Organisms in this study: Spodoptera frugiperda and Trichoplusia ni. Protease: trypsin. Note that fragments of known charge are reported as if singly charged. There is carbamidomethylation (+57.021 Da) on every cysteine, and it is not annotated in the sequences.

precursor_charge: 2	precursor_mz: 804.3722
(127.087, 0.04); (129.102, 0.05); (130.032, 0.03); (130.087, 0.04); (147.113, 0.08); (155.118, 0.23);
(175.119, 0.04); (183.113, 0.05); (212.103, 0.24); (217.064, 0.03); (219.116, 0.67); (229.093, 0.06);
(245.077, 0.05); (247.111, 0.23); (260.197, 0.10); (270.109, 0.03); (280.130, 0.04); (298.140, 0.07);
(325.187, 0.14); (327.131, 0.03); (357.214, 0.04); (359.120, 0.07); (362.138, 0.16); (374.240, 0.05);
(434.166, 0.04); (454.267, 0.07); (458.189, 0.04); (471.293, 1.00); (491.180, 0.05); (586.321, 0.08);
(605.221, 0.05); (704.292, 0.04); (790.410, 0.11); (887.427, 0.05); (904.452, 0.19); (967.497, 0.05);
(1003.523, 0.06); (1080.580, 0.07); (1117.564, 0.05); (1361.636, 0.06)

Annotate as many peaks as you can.
129.102  y1-H2O
130.087  y1-NH3
147.113  y1
183.113  b2-CH4SO
212.103  PN internal
219.116  a2
245.077  DE internal
247.111  b2
260.197  y2
298.140  b3-CH4SO
325.187  PNI internal
327.131  DPN internal
357.214  y3-NH3
359.120  DEN internal
362.138  b3
374.240  y3
434.166  NGFD internal
454.267  y4-NH3
458.189  VDEN internal
471.293  y4
491.180  b4
586.321  y5
605.221  b5
704.292  b6
790.410  y7
887.427  y8-NH3
904.452  y8
1003.523  y9
1117.564  y10
1361.636  y12

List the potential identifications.
M(+15.99)VDENVNGFDPNIK (high)

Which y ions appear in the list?
y1, y2, y3, y4, y5, y7, y8, y9, y10 and y12.

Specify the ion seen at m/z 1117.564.
The peak at m/z 1117.564 belongs to y10, i.e. the last 10 residues (NVNGFDPNIK), charge 1+.

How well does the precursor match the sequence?
With a calculated m/z of 804.3721, the error comes to +0.1 ppm.